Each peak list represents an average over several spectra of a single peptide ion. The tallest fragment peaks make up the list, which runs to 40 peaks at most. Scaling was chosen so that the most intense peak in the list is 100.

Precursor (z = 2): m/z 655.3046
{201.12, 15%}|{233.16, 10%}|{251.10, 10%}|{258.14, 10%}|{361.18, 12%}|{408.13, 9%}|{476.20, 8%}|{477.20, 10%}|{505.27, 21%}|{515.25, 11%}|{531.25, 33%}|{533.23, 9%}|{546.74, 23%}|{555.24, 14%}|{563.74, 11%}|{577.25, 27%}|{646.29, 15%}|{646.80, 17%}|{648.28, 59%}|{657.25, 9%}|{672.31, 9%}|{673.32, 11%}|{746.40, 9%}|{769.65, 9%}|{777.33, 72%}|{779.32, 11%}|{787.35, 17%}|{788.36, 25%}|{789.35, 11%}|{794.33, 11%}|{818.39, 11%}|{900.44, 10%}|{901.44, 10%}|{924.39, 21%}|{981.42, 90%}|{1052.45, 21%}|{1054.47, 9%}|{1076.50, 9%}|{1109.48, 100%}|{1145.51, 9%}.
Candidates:
1. TVGAGFEATDGER (prob. 99%)
Share of listed intensity explained: 61%
Cleavages seen: 9 of 12
Peak identities: b2 201.12, b3 258.14, y3 361.18, y4 476.20, b6-H2O 515.25, y11^2+ 555.24, y5 577.25, precursor-H2O^2+ 646.29, precursor-NH3^2+ 646.80, y6 648.28, y7 777.33, y8 924.39, y9 981.42, y10 1052.45, y11 1109.48

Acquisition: Sample organism: Zea mays. Precursor fragmentation: CID.